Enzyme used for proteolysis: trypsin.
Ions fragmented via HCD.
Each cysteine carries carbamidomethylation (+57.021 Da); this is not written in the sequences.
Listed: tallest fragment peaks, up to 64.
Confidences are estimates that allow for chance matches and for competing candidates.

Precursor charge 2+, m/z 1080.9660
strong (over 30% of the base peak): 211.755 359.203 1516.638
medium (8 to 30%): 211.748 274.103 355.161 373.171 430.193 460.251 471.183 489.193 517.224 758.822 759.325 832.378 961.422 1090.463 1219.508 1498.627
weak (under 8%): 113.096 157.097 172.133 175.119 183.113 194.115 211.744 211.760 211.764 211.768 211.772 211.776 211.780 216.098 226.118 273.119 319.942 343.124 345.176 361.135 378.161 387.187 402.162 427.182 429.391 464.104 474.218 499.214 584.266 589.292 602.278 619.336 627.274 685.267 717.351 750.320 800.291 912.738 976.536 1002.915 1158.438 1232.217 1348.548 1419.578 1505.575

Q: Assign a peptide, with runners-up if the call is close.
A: [Carbamyl]-LSEGSQPAEEEEDQETPSR (confident)

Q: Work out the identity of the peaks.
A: 157.097 b1 | 175.119 y1 | 216.098 internal-SQ | 226.118 b2-H2O | 273.119 internal-GSQ | 274.103 internal-SEG | 345.176 a3 | 355.161 b3-H2O | 359.203 y3 | 361.135 internal-SEGS | 373.171 b3 | 402.162 internal-EGSQ | 427.182 internal-PAEE | 430.193 b4 | 460.251 y4 | 499.214 b5-H2O | 517.224 b5 | 589.292 y5 | 627.274 b6-H2O | 685.267 internal-PAEEEE | 717.351 y6 | 758.822 y13(2+) | 759.325 y13(2+) 13C | 832.378 y7 | 961.422 y8 | 1002.915 y18(2+) | 1090.463 y9 | 1219.508 y10 | 1348.548 y11 | 1419.578 y12 | 1498.627 y13-H2O | 1516.638 y13

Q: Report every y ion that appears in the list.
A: y1, y3, y4, y5, y6, y7, y8, y9, y10, y11, y12, y13 and y18.

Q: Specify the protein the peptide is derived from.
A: Apoptotic chromatin condensation inducer in the nucleus (ACIN1, Q9UKV3), residues 239 to 257.

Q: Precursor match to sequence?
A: Computed m/z 1080.9618, giving +3.9 ppm error.